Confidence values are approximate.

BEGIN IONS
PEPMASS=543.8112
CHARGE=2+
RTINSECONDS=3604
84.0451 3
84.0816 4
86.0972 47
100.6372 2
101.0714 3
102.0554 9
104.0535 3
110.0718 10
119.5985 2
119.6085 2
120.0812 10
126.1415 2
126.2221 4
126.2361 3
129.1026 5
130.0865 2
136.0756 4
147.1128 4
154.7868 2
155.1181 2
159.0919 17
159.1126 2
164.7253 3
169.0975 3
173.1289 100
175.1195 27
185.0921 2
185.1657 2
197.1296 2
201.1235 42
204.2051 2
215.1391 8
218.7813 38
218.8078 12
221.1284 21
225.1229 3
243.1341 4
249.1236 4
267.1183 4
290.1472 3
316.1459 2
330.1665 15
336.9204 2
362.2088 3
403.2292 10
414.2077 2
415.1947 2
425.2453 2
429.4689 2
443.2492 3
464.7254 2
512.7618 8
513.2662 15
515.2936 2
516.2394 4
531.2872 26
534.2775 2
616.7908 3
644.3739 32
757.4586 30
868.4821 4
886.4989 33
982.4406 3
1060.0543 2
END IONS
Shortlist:
1. SLELLQLDR | probable, 90%
2. ISELIQQQK | unlikely, 5%
Different peptides fit this precursor.
Modified residues: none | Calculated mass: 1085.6081 Da | Matched intensity: 64% | Bond coverage: 7 of 8 | Source protein: GH17980p (Dmel\CG3397, Q9VGF1) | Protein positions: 130-138 | Taxon: Drosophila melanogaster | Precursor neutral mass: 1085.608 Da
What each peak is for the first candidate: immonium E-H2O (84.0451) | immonium L/I (86.0972) | immonium Q (101.0714) | immonium E (102.0554) | a2 (173.1289) | y1 (175.1195) | b2 (201.1235) | int(LE-CO) (215.1391) | int(LE-H2O) (225.1229) | int(LE) (243.1341) | y2 (290.1472) | b3 (330.1665) | y3 (403.2292) | b4-H2O (425.2453) | b4 (443.2492) | y4 (531.2872) | y5 (644.3739) | y6 (757.4586) | y7-H2O (868.4821) | y7 (886.4989)

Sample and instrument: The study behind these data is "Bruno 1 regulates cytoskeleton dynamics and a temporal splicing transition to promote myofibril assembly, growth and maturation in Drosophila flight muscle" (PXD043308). Source species: Drosophila melanogaster. For digestion, trypsin was used. Instrument = Q Exactive HF; fragmentation = HCD.